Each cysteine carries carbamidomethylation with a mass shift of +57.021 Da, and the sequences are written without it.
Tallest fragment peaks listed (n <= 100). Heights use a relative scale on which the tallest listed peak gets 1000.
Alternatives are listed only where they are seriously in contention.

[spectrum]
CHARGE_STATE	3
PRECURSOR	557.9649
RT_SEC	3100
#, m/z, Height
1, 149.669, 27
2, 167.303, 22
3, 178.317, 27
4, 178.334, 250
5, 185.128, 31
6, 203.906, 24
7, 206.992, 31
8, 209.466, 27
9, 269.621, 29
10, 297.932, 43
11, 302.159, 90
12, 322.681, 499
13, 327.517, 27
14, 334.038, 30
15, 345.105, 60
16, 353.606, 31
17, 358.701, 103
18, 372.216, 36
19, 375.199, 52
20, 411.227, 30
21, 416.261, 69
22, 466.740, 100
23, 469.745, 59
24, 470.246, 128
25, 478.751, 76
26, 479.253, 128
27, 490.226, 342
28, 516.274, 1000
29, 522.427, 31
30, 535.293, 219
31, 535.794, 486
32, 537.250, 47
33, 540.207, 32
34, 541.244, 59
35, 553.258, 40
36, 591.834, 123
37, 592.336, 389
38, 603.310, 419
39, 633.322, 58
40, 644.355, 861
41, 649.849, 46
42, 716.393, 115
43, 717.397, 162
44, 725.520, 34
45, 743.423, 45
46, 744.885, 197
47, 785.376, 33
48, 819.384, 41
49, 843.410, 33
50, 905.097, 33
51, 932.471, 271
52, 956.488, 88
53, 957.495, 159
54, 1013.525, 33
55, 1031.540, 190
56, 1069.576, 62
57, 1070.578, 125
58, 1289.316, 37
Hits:
* AIIDEVDSILIDEAR, confident, 99%
Precursor mass error: +0.1 ppm | Matched intensity: 33% | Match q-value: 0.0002 | From protein: Protein translocase subunit SecA 1 (secA1, Q99VM2) | Location: 210-224 | Protein's organism: Staphylococcus aureus | Precursor neutral mass: 1670.873 Da | Specificity: one end was not made by the enzyme | Stretches of unproven order: A1-I2, I3-V6, D7-S8, E13-R15
Marked peaks: 516.274 y9++; 603.310 y5; 490.226 y4; 1031.540 y9; 716.393 y6; 358.701 y6++; 302.159 y5++; 956.488 b9; 1069.576 b10; 375.199 y3; 1013.525 y9-H2O; 843.410 b8; 185.128 b2

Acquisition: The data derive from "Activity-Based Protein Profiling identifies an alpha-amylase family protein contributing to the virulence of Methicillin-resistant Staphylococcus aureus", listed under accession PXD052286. The sample was sourced from Staphylococcus aureus. Sample conditions: strain: USA300 JE2; material: cells; medium: tryptic soy agar with 100 mM MgCl2; time: 24 h growth; extract: streptavidin enrichment of probe-labelled proteins. Enzymatic digestion was performed using trypsin. Mass spectrometer LTQ Orbitrap, fragmentation CID.